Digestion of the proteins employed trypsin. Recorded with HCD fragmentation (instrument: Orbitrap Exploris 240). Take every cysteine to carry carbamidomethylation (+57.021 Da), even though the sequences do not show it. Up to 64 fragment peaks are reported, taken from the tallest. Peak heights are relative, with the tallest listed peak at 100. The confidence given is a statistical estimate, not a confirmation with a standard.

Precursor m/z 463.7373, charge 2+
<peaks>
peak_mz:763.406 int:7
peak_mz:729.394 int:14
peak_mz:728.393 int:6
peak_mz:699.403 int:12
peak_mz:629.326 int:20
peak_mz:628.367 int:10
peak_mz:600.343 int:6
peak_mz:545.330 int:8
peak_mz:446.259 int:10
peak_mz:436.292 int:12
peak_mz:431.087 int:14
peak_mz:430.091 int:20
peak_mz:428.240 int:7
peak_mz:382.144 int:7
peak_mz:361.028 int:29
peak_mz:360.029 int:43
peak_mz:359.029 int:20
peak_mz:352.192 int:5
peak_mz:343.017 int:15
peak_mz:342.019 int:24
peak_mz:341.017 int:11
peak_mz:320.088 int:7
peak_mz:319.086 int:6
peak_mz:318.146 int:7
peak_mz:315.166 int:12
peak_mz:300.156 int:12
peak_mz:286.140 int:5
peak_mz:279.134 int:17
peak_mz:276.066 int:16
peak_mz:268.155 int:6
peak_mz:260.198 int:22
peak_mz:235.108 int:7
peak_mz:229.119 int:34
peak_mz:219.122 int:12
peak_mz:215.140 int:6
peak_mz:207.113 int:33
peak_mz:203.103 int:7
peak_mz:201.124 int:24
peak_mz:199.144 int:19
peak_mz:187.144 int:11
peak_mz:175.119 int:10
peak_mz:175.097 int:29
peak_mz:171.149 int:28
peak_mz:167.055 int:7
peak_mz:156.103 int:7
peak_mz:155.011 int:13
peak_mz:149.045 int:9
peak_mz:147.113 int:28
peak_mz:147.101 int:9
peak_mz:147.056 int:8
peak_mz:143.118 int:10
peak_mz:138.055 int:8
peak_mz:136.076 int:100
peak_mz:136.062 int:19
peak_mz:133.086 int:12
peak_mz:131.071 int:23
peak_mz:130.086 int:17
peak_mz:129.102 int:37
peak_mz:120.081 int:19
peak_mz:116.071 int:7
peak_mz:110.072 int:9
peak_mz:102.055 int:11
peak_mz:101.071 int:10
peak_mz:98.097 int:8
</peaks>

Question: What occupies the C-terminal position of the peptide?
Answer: K, that is, lysine.

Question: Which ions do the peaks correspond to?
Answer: y1 147.113; y2 260.198; y4 446.259; y5 545.330; y7 763.406; b2 235.108; b3 382.144; y1-H2O 129.102; y1-NH3 130.086; y6-CH4SO 628.367; y7-CH4SO 699.403; b3-CH4SO 318.146; a2 207.113; internal-VAD 286.140; internal-ADI 300.156; Imm-Y 136.076

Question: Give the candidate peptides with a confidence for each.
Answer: YAM[+15.9949]VADIK (very strong, 99%)